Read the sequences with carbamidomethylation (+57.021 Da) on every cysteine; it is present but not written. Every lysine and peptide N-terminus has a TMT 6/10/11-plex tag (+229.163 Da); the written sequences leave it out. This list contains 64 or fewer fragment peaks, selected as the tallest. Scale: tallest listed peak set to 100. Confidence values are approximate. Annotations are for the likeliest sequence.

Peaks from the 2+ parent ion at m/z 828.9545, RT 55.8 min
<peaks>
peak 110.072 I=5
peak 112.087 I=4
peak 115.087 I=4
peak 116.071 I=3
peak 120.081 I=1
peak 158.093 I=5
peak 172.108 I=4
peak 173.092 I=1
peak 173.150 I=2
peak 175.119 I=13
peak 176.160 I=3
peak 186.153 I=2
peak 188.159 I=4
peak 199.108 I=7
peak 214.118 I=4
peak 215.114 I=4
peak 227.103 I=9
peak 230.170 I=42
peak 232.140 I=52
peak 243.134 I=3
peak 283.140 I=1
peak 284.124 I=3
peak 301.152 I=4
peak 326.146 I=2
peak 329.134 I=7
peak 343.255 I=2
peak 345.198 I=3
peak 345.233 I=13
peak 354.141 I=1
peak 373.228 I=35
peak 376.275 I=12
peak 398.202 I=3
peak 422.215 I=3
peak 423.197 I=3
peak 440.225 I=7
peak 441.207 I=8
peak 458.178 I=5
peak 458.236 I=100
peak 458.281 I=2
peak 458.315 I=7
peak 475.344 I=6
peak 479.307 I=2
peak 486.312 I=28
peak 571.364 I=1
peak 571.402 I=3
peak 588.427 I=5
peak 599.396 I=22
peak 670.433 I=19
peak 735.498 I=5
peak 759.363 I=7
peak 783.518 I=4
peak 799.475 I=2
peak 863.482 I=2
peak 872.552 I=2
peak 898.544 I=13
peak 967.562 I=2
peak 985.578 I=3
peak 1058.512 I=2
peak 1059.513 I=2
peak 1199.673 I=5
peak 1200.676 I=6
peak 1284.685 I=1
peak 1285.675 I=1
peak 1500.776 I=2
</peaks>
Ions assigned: 112.087 = imm(R-NH3), 158.093 = y1-NH3, 175.119 = y1, 199.108 = PE-CO internal, 215.114 = y2-NH3, 227.103 = PE internal, 230.170 = intact tag, 232.140 = y2, 284.124 = PEG internal, 345.233 = a1, 373.228 = b1, 440.225 = y4-H2O, 441.207 = y4-NH3, 458.236 = y4, 458.315 = a2, 486.312 = b2, 571.402 = a3, 599.396 = b3, 670.433 = b4, 759.363 = y7, 783.518 = b5, 898.544 = b6, 967.562 = b7-H2O, 985.578 = b7, 1058.512 = y10, 1059.513 = y10 iso1, 1199.673 = b9, 1200.676 = b9 iso1, 1284.685 = y12
ID: E[Methyl]LLALDSVDPEGR
Match probability: 90%
Other candidates: nothing close
Modifications: methylation on E1; Formula: C69[13C]4H122N17[15N]O25; Precursor error: +0.7 ppm; Share of listed intensity explained: 79%; Source protein: BAG family molecular chaperone regulator 3 (Bag3, Q9JLV1); Taxon: Mus musculus; Stretches of unproven order: V8-D9, P10-E11

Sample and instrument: This one is from Mus musculus. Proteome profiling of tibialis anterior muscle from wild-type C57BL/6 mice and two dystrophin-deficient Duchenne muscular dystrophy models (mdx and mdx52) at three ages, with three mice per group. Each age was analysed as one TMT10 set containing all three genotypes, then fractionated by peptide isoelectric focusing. Recorded for this sample: strain: C57BL/6 background; material: tibialis anterior muscle; health: mixed: healthy and Duchenne muscular dystrophy models; time: 16 weeks of age; multiplexed genotypes: wild type, mdx, mdx52 (3 mice each); fraction: IEF fraction 17. Digested with trypsin. The measurements used Q Exactive as the mass spectrometer and HCD for fragmentation.